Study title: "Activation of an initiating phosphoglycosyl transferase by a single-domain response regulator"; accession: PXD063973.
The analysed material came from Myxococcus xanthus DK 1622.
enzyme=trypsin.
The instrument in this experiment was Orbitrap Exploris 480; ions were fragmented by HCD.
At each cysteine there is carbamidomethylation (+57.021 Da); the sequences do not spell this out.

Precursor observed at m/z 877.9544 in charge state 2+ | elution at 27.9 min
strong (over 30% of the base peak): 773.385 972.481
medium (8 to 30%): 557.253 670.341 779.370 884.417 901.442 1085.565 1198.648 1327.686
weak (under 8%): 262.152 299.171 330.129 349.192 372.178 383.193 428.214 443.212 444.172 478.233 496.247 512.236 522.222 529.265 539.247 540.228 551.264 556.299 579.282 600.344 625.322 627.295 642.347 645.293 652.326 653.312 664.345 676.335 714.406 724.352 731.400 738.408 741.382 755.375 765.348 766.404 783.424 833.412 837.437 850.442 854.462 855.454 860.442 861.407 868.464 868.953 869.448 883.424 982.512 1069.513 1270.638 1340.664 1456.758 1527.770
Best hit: LNAEELIAQPPTEAMK, very strong, 99%
Modifications: none
Chemical formula: C76H127N19O26S
Calculated mass: 1753.8920 Da
Precursor mass error: +1.3 ppm
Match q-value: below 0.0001
Source protein: Iron-containing redox enzyme family protein (MXAN_3534, Q1D6J5)
Position in protein: 116-131
Precursor neutral mass: 1753.894 Da
Explained peaks: y3 = 349.192 | y4 = 478.233 | y5 = 579.282 | y6 = 676.335 | y7 = 773.385 | y8 = 901.442 | y9 = 972.481 | y10 = 1085.565 | y11 = 1198.648 | y12 = 1327.686 | y12^2 = 664.345 | y14 = 1527.770 | b3 = 299.171 | b4 = 428.214 | b5 = 557.253 | b6 = 670.341 | b7 = 783.424 | b8 = 854.462 | b9 = 982.512 | y7-18 = 755.375 | y8-17 = 884.417 | b5-18 = 539.247 | b5-17 = 540.228 | b6-18 = 652.326 | b6-17 = 653.312 | b7-17 = 766.404 | b8-17 = 837.437 | a5 = 529.265 | a6 = 642.347 | precursor-18^2 = 868.953 | internal AEE = 330.129 | internal EEL = 372.178 | internal AEEL = 443.212 | internal NAEE = 444.172 | precursor-18^2+i = 869.448